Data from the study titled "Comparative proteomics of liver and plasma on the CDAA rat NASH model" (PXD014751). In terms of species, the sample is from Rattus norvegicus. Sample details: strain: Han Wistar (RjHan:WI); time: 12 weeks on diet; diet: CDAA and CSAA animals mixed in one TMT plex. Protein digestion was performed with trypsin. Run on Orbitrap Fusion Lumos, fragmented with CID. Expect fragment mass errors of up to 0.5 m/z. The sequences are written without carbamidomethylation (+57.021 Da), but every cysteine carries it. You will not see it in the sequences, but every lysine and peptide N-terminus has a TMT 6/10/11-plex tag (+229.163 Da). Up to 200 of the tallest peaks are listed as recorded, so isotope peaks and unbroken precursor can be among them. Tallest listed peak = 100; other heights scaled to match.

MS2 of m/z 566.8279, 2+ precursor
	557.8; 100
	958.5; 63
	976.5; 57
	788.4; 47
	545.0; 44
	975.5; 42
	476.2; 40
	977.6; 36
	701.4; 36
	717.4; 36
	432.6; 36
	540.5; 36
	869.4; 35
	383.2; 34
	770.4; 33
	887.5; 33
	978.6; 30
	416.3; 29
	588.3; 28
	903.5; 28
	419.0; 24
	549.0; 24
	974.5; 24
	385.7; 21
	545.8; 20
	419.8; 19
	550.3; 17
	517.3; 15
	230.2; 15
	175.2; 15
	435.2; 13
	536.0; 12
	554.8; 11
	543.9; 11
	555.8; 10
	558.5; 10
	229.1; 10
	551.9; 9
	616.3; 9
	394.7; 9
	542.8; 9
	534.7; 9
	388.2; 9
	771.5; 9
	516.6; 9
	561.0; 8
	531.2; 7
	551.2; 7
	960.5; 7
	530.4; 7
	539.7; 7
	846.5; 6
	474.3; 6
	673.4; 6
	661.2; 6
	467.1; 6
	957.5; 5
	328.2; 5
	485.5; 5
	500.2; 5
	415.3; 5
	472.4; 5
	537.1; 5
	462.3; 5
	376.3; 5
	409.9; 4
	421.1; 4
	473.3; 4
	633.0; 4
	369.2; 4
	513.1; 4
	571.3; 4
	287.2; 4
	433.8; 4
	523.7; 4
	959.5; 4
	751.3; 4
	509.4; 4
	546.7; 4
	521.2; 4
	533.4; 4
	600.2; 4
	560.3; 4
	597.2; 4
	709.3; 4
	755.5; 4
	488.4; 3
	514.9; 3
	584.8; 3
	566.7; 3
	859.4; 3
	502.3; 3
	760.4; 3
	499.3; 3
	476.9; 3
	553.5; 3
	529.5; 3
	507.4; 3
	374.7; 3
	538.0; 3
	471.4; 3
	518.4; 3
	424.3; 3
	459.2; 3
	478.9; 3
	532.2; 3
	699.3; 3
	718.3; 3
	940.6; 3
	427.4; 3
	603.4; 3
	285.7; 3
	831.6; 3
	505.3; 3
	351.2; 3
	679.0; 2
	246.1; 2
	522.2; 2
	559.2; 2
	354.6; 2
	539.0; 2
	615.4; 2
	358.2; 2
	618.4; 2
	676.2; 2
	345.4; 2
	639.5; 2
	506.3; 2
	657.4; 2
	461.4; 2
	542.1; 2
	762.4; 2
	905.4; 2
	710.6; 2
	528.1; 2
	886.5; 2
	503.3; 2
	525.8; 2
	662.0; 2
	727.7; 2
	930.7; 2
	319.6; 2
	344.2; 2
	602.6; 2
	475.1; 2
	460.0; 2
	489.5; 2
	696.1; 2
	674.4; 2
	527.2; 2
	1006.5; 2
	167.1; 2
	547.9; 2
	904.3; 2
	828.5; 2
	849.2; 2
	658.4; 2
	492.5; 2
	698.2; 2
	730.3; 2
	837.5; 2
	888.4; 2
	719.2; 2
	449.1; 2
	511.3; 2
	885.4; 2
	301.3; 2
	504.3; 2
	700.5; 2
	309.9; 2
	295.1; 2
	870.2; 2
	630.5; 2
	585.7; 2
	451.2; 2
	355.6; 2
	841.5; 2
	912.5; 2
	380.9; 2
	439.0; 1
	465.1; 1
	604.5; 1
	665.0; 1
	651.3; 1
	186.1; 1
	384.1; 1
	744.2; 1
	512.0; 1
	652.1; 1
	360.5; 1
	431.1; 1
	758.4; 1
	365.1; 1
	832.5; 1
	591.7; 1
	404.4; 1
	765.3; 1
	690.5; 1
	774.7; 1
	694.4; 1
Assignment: GETALSVAR (confidence 99%)
Modified residues: only the fixed ones | Monoisotopic mass: 1131.6451 Da | Precursor error: -3.4 ppm | Matched intensity: 34% | Bond coverage: 8 of 8 | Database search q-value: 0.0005 | Protein: Oxaloacetate tautomerase Fahd2a, mitochondrial (Fahd2a, B2RYW9) | Position in protein: 73-81 | Protein's organism: Rattus norvegicus | Neutral mass: 1131.641 Da
Explained peaks: 175.2 = y1, 229.1 = y2-NH3, 246.1 = y2, 287.2 = b1, 328.2 = y3-NH3, 388.2 = a2, 416.3 = b2, 499.3 = b3-H2O, 517.3 = b3, 518.4 = b3 iso1, 557.8 = p-H2O++, 588.3 = b4, 616.3 = y6, 701.4 = b5, 717.4 = y7, 718.3 = y7 iso1, 770.4 = b6-H2O, 771.5 = b6-H2O iso1, 788.4 = b6, 846.5 = y8, 869.4 = b7-H2O, 887.5 = b7, 888.4 = b7 iso1, 940.6 = b8-H2O, 958.5 = b8, 959.5 = b8 iso1